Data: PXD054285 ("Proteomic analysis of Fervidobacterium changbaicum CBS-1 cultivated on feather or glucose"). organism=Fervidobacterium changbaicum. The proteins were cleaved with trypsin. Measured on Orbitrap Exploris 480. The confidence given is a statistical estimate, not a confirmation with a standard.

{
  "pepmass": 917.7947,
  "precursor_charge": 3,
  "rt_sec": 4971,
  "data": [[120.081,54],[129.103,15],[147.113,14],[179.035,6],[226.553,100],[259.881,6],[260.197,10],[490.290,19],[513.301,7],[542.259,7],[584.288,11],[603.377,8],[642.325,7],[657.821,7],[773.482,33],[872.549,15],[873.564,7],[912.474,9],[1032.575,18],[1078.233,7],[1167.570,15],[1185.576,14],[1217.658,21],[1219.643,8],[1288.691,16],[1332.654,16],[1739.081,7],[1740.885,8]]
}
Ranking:
- KAVVDGNIDEGSFMAGQC[Carbamidomethyl]VGLITEIK [almost certain, 99%]
Calculated mass: 2750.3619 Da; Error: +0.1 ppm; Bond coverage: 13 of 25; Observed mass: 2750.362 Da
Fragment ions:
y1: 147.11
y2: 260.20
y4: 490.29
y5: 603.38
y7: 773.48
y8: 872.55
y9: 1032.58
y11: 1217.66
y12: 1288.69
b5: 513.30
b9: 912.47
b12: 1185.58
b13: 1332.65
y1-H2O: 129.10
b12-H2O: 1167.57
b12-H2O++: 584.29
b13-H2O++: 657.82
F immonium: 120.08